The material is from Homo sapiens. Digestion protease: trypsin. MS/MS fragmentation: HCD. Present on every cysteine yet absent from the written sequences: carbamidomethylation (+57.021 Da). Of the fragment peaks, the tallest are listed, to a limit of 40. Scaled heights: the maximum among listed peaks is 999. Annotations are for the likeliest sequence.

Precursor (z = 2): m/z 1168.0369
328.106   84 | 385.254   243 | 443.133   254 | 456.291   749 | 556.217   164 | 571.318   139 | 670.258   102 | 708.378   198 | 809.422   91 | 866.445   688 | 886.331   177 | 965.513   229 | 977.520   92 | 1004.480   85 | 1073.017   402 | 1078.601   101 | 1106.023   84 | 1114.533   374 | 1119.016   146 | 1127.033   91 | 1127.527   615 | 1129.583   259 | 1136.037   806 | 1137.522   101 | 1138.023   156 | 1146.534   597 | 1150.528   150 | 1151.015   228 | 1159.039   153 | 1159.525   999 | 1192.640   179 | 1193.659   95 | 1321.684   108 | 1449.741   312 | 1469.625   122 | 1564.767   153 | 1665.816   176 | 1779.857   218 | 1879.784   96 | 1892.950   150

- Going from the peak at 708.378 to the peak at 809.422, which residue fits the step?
  Gap: 101.044 | Match: threonine (T) | Residue mass: 101.048

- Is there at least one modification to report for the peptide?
  Yes (carbamylation on the N-terminus and oxidation on M1).

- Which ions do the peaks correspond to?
  - 385.254: y3 +PIR
- 456.291: y4 +A
- 571.318: y5 +D
- 708.378: y6 +H
- 809.422: y7 +T
- 866.445: y8 +G
- 965.513: y9 +V
- 1078.601: y10 +L
- 1192.640: y11 +N
- 1321.684: y12 +E
- 1449.741: y13 +Q
- 1564.767: y14 +D
- 1665.816: y15 +T
- 1779.857: y16 +N
- 1892.950: y17 +L
- 1004.480: y18^2 +D
- 1073.017: y19^2 +H
- 328.106: b2 +[Carbamyl]-M[Oxidation]H
- 443.133: b3 +D
- 556.217: b4 +L
- 670.258: b5 +N
- 886.331: b7 +TD
- 1469.625: b12
- 1879.784: b16
- 1136.037: prec-CH4SO^2
- 1159.039: prec-H2O^2
- 1159.525: prec-NH3^2

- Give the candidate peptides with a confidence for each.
  [Carbamyl]-M[Oxidation]HDLNTDQENLVGTHDAPIR
Estimated confidence: 0.99

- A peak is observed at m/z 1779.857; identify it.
  That's y16 at m/z 1779.857, in other words the last 16 residues (NTDQENLVGTHDAPIR), charge 1+.

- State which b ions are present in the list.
  b2, b3, b4, b5, b7, b12 and b16.

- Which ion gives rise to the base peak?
  The ion prec-NH3^2 accounts for m/z 1159.525: the whole peptide after loss of ammonia.